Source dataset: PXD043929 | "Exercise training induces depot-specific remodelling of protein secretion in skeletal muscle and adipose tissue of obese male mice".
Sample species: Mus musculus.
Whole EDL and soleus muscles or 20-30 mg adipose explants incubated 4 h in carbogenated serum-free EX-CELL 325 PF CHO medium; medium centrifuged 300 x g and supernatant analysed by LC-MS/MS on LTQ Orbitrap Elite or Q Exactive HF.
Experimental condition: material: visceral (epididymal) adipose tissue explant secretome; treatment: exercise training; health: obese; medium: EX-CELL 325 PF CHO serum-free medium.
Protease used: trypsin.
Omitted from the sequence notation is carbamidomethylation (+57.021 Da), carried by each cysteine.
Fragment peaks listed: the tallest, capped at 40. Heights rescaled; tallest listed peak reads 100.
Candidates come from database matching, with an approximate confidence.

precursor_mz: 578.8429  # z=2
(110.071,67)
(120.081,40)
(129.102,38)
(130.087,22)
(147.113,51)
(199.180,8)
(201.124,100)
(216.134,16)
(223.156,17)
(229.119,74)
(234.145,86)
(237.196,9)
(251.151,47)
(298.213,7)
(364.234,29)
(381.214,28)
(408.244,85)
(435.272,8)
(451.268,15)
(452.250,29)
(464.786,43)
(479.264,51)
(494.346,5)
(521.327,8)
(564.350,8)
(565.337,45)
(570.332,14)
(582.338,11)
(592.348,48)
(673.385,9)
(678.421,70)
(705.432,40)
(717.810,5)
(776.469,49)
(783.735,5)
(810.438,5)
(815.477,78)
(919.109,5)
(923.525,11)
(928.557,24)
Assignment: DLLHLLAFSK
How sure: 0.90
Also possible: none in contention
Formula: C55H89N13O14 | Mass error: +5.2 ppm | Share of listed intensity explained: 94% | Bonds covered: 9 of 9 | Organism: Mus musculus | Residues the ladder does not order: none
Peak annotations: a2 = 201.12, y2 = 234.15, y7(2+) = 408.24, y7 = 815.48, b2 = 229.12, y6 = 678.42, imm H = 110.07, y1 = 147.11, b4 = 479.26, b7 = 776.47, b5 = 592.35, internal LH = 251.15, y5 = 565.34, y8(2+) = 464.79, imm F = 120.08, b6 = 705.43, y1-H2O = 129.10, y4 = 452.25, internal LLH = 364.23, y3 = 381.21, y8 = 928.56, y1-NH3 = 130.09, internal LH-CO = 223.16, y2-H2O = 216.13, a4 = 451.27, prec-NH3(2+) = 570.33, internal HLLA = 435.27, y9(2+) = 521.33, a5 = 564.35, internal LLA = 298.21